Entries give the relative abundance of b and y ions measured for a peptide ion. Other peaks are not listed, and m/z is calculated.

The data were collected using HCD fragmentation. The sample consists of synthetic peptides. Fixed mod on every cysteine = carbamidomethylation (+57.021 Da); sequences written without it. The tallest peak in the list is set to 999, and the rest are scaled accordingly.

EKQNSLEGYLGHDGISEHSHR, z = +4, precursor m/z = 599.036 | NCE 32
175.119 ... 290 y1
258.145 ... 110 b2
268.638 ... 160 y4++
312.178 ... 70 y2
376.675 ... 100 y6++
386.203 ... 130 b3
392.183 ... 90 y10+++
399.210 ... 300 y3
411.190 ... 270 y11+++
448.885 ... 140 y12+++
461.728 ... 120 y8++
500.246 ... 40 b4
510.239 ... 60 b14+++
519.242 ... 230 y9++
522.247 ... 160 y14+++
525.249 ... 40 b9++
536.269 ... 240 y4
565.261 ... 100 y15+++
581.791 ... 60 b10++
587.278 ... 100 b5
587.771 ... 320 y10++
602.955 ... 60 y16+++
616.282 ... 999 y11++
665.311 ... 150 y5
669.980 ... 40 y18+++
672.824 ... 450 y12++
736.344 ... 30 b13++
752.343 ... 300 y6
754.355 ... 180 y13++
782.866 ... 769 y14++
847.388 ... 430 y15++
865.427 ... 60 y7
886.427 ... 80 b8
903.930 ... 130 y16++
922.449 ... 290 y8
947.446 ... 90 y17++
1004.467 ... 60 y18++
1037.476 ... 210 y9
1049.490 ... 80 b9
1174.535 ... 40 y10
1231.556 ... 40 y11

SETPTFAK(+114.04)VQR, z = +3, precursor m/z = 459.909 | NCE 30
175.119 ... 320 y1
201.627 ... 20 y3++
217.082 ... 999 b2
303.178 ... 360 y2
318.130 ... 150 b3
322.696 ... 70 y4++
358.214 ... 90 y5++
402.246 ... 609 y3
415.182 ... 10 b4
431.748 ... 100 y6++
482.272 ... 100 y7++
516.230 ... 20 b5
530.799 ... 879 y8++
581.322 ... 430 y9++
644.384 ... 430 y4
663.298 ... 20 b6
715.421 ... 599 y5
734.336 ... 30 b7
862.489 ... 589 y6
963.537 ... 440 y7
1060.590 ... 60 y8

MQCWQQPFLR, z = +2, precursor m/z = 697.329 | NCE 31
175.119 ... 150 y1
260.106 ... 430 b2
288.203 ... 60 y2
420.137 ... 300 b3
435.271 ... 40 y3
532.324 ... 779 y4
567.779 ... 40 y8++
606.216 ... 30 b4
631.809 ... 10 y9++
660.383 ... 360 y5
734.275 ... 20 b5
788.441 ... 480 y6
862.333 ... 10 b6
974.521 ... 529 y7
1134.551 ... 999 y8
1262.610 ... 50 y9

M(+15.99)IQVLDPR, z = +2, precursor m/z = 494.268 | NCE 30
175.119 ... 50 y1
261.127 ... 70 b2
272.172 ... 999 y2
387.199 ... 10 y3
389.185 ... 120 b3
488.254 ... 60 b4
500.283 ... 30 y4
599.351 ... 60 y5
716.365 ... 10 b6
727.410 ... 160 y6
840.494 ... 20 y7

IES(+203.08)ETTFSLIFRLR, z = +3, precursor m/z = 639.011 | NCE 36
175.119 ... 999 y1
243.134 ... 909 b2
288.203 ... 360 y2
452.790 ... 140 y7++
526.324 ... 140 y8++
576.848 ... 140 y9++
627.372 ... 729 y10++
691.893 ... 110 y11++
836.949 ... 350 y12++

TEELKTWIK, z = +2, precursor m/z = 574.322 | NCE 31
147.113 ... 999 y1
231.098 ... 579 b2
260.197 ... 230 y2
360.140 ... 320 b3
446.276 ... 70 y3
459.276 ... 130 y7++
473.224 ... 60 b4
523.798 ... 200 y8++
547.324 ... 230 y4
675.419 ... 200 y5
702.367 ... 90 b6
788.503 ... 220 y6
888.446 ... 100 b7
917.545 ... 470 y7
1001.530 ... 110 b8

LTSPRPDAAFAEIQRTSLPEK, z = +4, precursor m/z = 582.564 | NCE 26
147.113 ... 34 y1
215.139 ... 136 b2
373.208 ... 68 y3
473.593 ... 23 y12+++
536.311 ... 34 y9++
600.833 ... 45 y10++
636.351 ... 91 y11++
676.029 ... 193 y18+++
705.039 ... 999 y19+++
709.886 ... 68 y12++
727.715 ... 11 b20+++
738.722 ... 500 y20+++
745.404 ... 11 y13++
767.405 ... 34 b7
780.923 ... 23 y14++
909.479 ... 23 b9
921.479 ... 23 b17++

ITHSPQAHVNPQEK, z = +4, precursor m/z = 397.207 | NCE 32
147.113 ... 519 y1
251.137 ... 140 y4++
276.155 ... 300 y2
352.198 ... 190 b3
404.214 ... 160 y3
436.722 ... 340 b8++
439.230 ... 140 b4
457.897 ... 360 y12+++
491.580 ... 310 y13+++
501.267 ... 999 y4
574.296 ... 559 y10++
615.310 ... 519 y5
617.812 ... 639 y11++
714.378 ... 519 y6
735.378 ... 190 b7
851.437 ... 170 y7
922.474 ... 210 y8

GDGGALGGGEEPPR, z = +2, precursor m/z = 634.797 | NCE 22
175.119 ... 10 y1
230.077 ... 10 b3
272.172 ... 30 y2
287.099 ... 20 b4
358.136 ... 190 b5
369.224 ... 370 y3
456.233 ... 40 y9++
471.220 ... 400 b6
491.751 ... 20 y10++
498.267 ... 80 y4
520.262 ... 30 y11++
528.241 ... 110 b7
548.773 ... 130 y12++
585.263 ... 50 b8
606.286 ... 10 y13++
627.310 ... 40 y5
642.284 ... 20 b9
684.331 ... 110 y6
741.353 ... 270 y7
771.327 ... 40 b10
798.374 ... 999 y8
900.369 ... 210 b11
911.458 ... 380 y9
982.495 ... 30 y10
997.422 ... 10 b12

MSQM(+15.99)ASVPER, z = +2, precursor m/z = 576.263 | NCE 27
175.119 ... 70 y1
219.080 ... 80 b2
304.162 ... 20 y2
347.138 ... 90 b3
401.214 ... 999 y3
403.197 ... 30 y7++
467.227 ... 280 y8++
494.174 ... 100 b4
500.283 ... 160 y4
510.743 ... 200 y9++
565.211 ... 90 b5
587.315 ... 470 y5
652.243 ... 30 b6
658.352 ... 470 y6
751.311 ... 50 b7
805.387 ... 440 y7
933.446 ... 100 y8
1020.478 ... 100 y9

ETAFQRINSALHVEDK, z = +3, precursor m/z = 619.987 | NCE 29
147.113 ... 170 y1
231.098 ... 120 b2
262.140 ... 230 y2
302.135 ... 40 b3
314.158 ... 170 y5++
370.701 ... 80 y6++
391.182 ... 110 y3
406.219 ... 40 y7++
449.735 ... 40 y8++
490.251 ... 220 y4
506.757 ... 50 y9++
524.265 ... 20 b9++
559.783 ... 10 b10++
563.299 ... 20 y10++
627.310 ... 350 y5
641.349 ... 250 y11++
684.855 ... 60 b12++
705.378 ... 450 y12++
733.363 ... 30 b6
734.389 ... 60 b13++
740.394 ... 240 y6
778.913 ... 599 y13++
798.910 ... 70 b14++
811.431 ... 90 y7
814.431 ... 999 y14++
856.424 ... 130 b15++
864.955 ... 160 y15++
898.463 ... 130 y8
960.490 ... 20 b8
1012.506 ... 120 y9
1118.559 ... 20 b10
1125.590 ... 20 y10
1231.643 ... 50 b11